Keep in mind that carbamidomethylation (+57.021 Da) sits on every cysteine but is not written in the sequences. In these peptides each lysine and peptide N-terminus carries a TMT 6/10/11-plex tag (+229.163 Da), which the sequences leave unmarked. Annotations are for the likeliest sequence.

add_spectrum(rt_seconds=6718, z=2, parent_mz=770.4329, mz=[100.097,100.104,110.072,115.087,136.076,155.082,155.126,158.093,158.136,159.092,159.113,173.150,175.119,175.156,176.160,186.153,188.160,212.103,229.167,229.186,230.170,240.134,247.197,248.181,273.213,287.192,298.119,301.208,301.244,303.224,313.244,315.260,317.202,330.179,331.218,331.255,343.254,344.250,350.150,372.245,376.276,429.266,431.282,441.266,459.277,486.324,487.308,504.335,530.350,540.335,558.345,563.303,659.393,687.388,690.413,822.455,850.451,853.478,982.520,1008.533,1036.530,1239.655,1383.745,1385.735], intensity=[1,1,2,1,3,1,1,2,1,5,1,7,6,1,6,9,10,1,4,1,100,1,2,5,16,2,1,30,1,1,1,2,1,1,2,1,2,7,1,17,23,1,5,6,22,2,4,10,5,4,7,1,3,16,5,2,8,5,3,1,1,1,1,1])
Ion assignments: 376.28 [y1 +K]; 504.34 [y2 +Q]; 690.41 [y3 +W]; 853.48 [y4 +Y]; 982.52 [y5 +E]; 1239.66 [y8 +ASV]; 301.21 [b1 +A]; 372.25 [b2 +A]; 459.28 [b3 +S]; 558.35 [b4 +V]; 687.39 [b5 +E]; 850.45 [b6 +Y]; 1036.53 [b7 +W]; 486.32 [y2-18]; 487.31 [y2-17]; 441.27 [b3-18]; 540.34 [b4-18]; 273.21 [a1]; 344.25 [a2]; 431.28 [a3]; 530.35 [a4]; 659.39 [a5]; 822.46 [a6]; 1008.53 [a7]; 350.15 [internal YW]; 136.08 [imm. Y]; 159.09 [imm. W]; 230.17 [intact tag]
ID: AASVEYWQK, high
Modified residues: only the fixed ones
Formula: C66[13C]8H112N14[15N]2O19
Error: +0.9 ppm
Share of listed intensity explained: 78%
Cleavages seen: 8 of 8
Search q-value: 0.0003
Neutral mass: 1538.851 Da
Order taken from the database: none

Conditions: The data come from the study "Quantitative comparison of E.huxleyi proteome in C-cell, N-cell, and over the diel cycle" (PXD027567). Organism of origin: Emiliania huxleyi. Proteolysis: trypsin. Recorded with HCD fragmentation (instrument: Q Exactive HF).